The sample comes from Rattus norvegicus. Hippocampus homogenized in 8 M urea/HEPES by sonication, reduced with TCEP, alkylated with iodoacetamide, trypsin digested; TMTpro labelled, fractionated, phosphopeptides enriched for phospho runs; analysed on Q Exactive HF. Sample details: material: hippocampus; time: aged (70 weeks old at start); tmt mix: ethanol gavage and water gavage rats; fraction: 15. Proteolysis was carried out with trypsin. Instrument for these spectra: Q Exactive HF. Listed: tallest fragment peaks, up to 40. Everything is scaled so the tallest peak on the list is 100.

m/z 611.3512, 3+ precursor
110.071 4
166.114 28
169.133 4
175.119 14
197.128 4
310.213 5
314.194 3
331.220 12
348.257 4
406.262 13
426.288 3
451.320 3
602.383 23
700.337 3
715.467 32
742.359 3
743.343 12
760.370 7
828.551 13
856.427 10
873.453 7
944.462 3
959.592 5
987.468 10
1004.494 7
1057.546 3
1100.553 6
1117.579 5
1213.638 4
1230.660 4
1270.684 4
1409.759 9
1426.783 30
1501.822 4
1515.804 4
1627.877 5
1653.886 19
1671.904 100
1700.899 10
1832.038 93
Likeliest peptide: [+304.2071]-TPVLLMLGQEDRR
Estimated confidence: 99%
Next best: n/a
Formula: C73[13C]7H139N21[15N]2O23S
Calculated mass: 1831.0310 Da
Share of listed intensity explained: 69%
Cleavages seen: 8 of 12
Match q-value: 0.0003
Species: Rattus norvegicus
Fragment assignments:
110.071 4 n/a
166.114 28 y2²⁺
169.133 4 internal PV-CO
175.119 14 y1
197.128 4 internal PV
310.213 5 internal PVL
314.194 3 y2-NH3
331.220 12 y2
348.257 4 n/a
406.262 13 b1
426.288 3 n/a
451.320 3 n/a
602.383 23 b3
700.337 3 n/a
715.467 32 b4
742.359 3 y6-H2O
743.343 12 y6-NH3
760.370 7 y6
828.551 13 b5
856.427 10 y7-NH3
873.453 7 y7
944.462 3 n/a
959.592 5 b6
987.468 10 y8-NH3
1004.494 7 y8
1057.546 3 n/a
1100.553 6 y9-NH3
1117.579 5 y9
1213.638 4 y10-NH3
1230.660 4 y10
1270.684 4 n/a
1409.759 9 y12-NH3
1426.783 30 y12
1501.822 4 b11
1515.804 4 n/a
1627.877 5 n/a
1653.886 19 n/a
1671.904 100 n/a
1700.899 10 n/a
1832.038 93 precursor